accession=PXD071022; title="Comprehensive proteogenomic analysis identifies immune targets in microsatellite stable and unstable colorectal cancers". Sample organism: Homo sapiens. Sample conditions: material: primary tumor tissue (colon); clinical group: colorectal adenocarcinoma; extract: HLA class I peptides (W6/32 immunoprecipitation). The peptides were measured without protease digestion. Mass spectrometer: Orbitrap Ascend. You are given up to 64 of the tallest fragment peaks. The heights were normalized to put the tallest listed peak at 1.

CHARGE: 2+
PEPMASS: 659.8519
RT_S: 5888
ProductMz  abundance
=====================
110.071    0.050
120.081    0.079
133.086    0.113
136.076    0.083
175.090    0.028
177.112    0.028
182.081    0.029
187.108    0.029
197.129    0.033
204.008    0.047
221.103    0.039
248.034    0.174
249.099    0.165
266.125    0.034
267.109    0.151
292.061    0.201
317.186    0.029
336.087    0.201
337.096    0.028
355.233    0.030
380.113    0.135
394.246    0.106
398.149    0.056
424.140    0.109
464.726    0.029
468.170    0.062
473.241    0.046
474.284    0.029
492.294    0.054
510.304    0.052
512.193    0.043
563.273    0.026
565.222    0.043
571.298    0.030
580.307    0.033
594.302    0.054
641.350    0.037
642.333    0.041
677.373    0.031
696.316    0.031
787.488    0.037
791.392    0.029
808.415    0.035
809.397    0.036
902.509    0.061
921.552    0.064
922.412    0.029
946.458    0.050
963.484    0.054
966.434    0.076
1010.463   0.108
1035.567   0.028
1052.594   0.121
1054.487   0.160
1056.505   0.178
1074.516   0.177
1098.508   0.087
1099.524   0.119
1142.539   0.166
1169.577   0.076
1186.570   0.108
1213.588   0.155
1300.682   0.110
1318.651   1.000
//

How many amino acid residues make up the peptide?
Peptide length = 11 residues.

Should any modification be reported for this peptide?
None to report.

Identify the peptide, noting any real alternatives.
#1 EHMGQLLHQLL - 99%

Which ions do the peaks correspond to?
510.304: y4, 921.552: y8, 1052.594: y9, 267.109: b2, 398.149: b3, 696.316: b6, 809.397: b7, 946.458: b8, 1074.516: b9, 594.302: b10++, 355.233: y3-H2O, 492.294: y4-H2O, 1035.567: y9-NH3, 249.099: b2-H2O, 565.222: b5-H2O, 791.392: b7-H2O, 464.726: b8-H2O++, 1056.505: b9-H2O, 110.071: imm H

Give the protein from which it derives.
Eukaryotic translation initiation factor 4 gamma 1 (EIF4G1, Q04637), residues 1295 to 1305.

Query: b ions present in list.
b2, b3, b6, b7, b8, b9 and b10.

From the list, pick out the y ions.
y4, y8 and y9.

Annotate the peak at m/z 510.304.
That's y4 at m/z 510.304, in other words the last 4 residues (HQLL), charge 1+.